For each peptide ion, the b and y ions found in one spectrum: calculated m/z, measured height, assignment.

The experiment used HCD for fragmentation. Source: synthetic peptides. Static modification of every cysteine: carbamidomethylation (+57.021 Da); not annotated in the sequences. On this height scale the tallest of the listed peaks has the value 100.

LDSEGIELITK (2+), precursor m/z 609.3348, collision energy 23
147.113 18 y(1)
229.118 79 b(2)
248.160 38 y(2)
316.150 10 b(3)
361.245 8 y(3)
445.193 12 b(4)
474.329 9 y(4)
495.279 33 y(9)^2
502.214 7 b(5)
552.793 4 y(10)^2
603.371 27 y(5)
615.298 7 b(6)
716.455 9 y(6)
744.341 6 b(7)
773.477 77 y(7)
857.425 13 b(8)
902.519 20 y(8)
970.509 15 b(9)
989.551 100 y(9)
1071.557 4 b(10)
1104.578 27 y(10)

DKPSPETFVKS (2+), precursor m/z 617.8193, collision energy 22
234.145 14 y(2)
244.129 43 b(2)
428.214 4 b(4)
496.258 36 y(9)^2
560.306 29 y(10)^2
565.298 7 b(10)^2
807.425 11 y(7)
894.457 4 y(8)
902.425 4 b(8)
991.509 100 y(9)
1001.494 25 b(9)

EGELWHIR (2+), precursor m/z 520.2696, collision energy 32
175.119 35 y(1)
187.071 13 b(2)
288.203 35 y(2)
306.174 18 y(4)^2
316.114 27 b(3)
362.716 17 y(5)^2
425.262 100 y(3)
427.238 4 y(6)^2
429.198 4 b(4)
455.748 15 y(7)^2
611.341 99 y(4)
615.277 2 b(5)
724.425 35 y(5)
752.336 4 b(6)
853.468 9 y(6)
865.420 1 b(7)
910.489 11 y(7)

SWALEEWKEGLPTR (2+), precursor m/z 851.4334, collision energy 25
175.119 36 y(1)
274.119 59 b(2)
345.156 90 b(3)
373.219 93 y(3)
458.240 24 b(4)
486.303 8 y(4)
543.325 69 y(5)
587.282 15 b(5)
622.817 7 y(10)^2
672.367 63 y(6)
679.359 41 y(11)^2
714.878 100 y(12)^2
716.325 23 b(6)
800.462 56 y(7)
807.917 10 y(13)^2
902.404 15 b(7)
986.542 65 y(8)
1030.499 5 b(8)
1115.584 58 y(9)
1159.542 31 b(9)
1216.563 7 b(10)
1244.627 53 y(10)
1329.647 22 b(11)
1357.711 23 y(11)
1428.748 28 y(12)
1527.748 11 b(13)

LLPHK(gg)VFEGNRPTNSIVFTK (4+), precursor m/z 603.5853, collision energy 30
147.113 7 y(1)
227.175 14 b(2)
248.160 9 y(2)
395.229 7 y(3)
401.750 1 b(6)^2
461.287 2 b(4)
494.297 5 y(4)
537.283 2 y(14)^3
638.854 1 y(11)^2
667.365 16 y(12)^2
696.704 15 y(17)^3
729.055 100 y(18)^3
731.886 13 y(13)^2
766.750 4 y(19)^3
802.493 1 b(6)
805.420 16 y(14)^2
854.954 6 y(15)^2
902.976 1 b(15)^2
976.023 7 y(16)^2
1006.557 1 y(9)

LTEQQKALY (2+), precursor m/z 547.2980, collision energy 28
182.081 92 y(1)
215.139 41 b(2)
295.165 28 y(2)
344.182 3 b(3)
364.701 6 b(6)^2
366.202 2 y(3)
375.711 4 y(6)^2
400.219 28 b(7)^2
440.232 8 y(7)^2
456.761 9 b(8)^2
472.240 6 b(4)
490.756 8 y(8)^2
494.297 17 y(4)
600.299 11 b(5)
622.356 20 y(5)
728.394 9 b(6)
750.414 22 y(6)
799.431 100 b(7)
879.457 57 y(7)
912.515 60 b(8)
980.505 31 y(8)

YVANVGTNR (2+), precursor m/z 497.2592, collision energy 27
263.139 28 b(2)
334.176 6 b(3)
390.210 2 y(3)
415.728 1 y(8)^2
447.231 35 y(4)
448.219 8 b(4)
546.299 11 y(5)
547.287 5 b(5)
660.342 20 y(6)
731.379 100 y(7)
830.448 6 y(8)

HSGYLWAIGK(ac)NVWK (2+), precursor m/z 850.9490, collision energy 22
147.113 27 y(1)
225.098 91 b(2)
333.192 42 y(2)
445.183 41 b(4)
546.303 13 y(4)
558.267 66 b(5)
684.857 18 b(12)^2
744.346 43 b(6)
773.430 100 y(6)
777.896 39 b(13)^2
782.420 12 y(13)^2
815.383 59 b(7)
886.515 43 y(7)
928.468 88 b(8)
957.552 75 y(8)
1143.631 91 y(9)
1155.595 38 b(10)
1256.715 36 y(10)
1368.706 44 b(12)
1476.800 94 y(12)
1554.785 16 b(13)
1563.832 37 y(13)

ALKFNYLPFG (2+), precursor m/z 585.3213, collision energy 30
185.128 3 b(2)
223.108 14 y(2)
313.223 2 b(3)
320.160 100 y(3)
369.203 2 b(6)^2
425.745 3 b(7)^2
433.245 5 y(4)
460.292 4 b(4)
474.271 2 b(8)^2
574.335 4 b(5)
737.398 19 b(6)
850.482 31 b(7)
985.514 2 y(8)